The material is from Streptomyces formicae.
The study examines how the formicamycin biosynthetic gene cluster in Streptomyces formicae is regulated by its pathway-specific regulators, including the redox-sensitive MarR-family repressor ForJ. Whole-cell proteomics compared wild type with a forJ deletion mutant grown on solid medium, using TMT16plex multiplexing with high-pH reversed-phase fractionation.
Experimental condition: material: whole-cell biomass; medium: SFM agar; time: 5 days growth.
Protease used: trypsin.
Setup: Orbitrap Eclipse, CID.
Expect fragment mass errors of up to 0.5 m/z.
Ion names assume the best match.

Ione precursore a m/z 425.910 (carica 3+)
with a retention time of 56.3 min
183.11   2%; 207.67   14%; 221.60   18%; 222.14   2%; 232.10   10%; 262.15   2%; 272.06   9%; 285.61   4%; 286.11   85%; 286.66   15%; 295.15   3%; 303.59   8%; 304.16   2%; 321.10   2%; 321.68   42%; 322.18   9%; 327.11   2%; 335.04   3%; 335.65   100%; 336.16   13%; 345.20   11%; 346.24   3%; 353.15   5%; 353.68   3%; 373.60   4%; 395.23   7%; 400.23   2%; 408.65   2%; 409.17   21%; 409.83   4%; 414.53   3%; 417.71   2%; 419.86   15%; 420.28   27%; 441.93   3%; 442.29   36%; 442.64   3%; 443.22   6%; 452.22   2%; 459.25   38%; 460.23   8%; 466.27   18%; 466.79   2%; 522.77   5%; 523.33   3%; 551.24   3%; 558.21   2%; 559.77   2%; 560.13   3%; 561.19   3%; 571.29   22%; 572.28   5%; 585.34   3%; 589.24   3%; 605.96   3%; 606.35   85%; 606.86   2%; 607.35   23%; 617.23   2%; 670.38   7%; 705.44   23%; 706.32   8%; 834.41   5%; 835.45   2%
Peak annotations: 232.10 -> y2; 345.20 -> y3; 459.25 -> y4; 606.35 -> y5; 303.59 -> y5^2+; 705.44 -> y6; 353.15 -> y6^2+; 834.41 -> y7; 442.29 -> b1; 571.29 -> b2; 286.11 -> b2^2+; 670.38 -> b3; 335.65 -> b3^2+; 466.27 -> b5^2+; 522.77 -> b6^2+; 551.24 -> b7^2+; 221.60 -> b1^2+ or y4-NH3^2+; 420.28 -> prec-H2O^3+; 460.23 -> y4 13C; 572.28 -> b2 13C; 706.32 -> y6 13C; 835.45 -> y7 13C
Interpretation: [TMTpro]-HEVFNLGR (99%)
PTMs: a TMTpro tag on the N-terminus | Calculated mass: 1274.7056 Da | Cleavages seen: 7 of 7 | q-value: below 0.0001 | Precursor neutral mass: 1274.708 Da | Residues the ladder does not order: none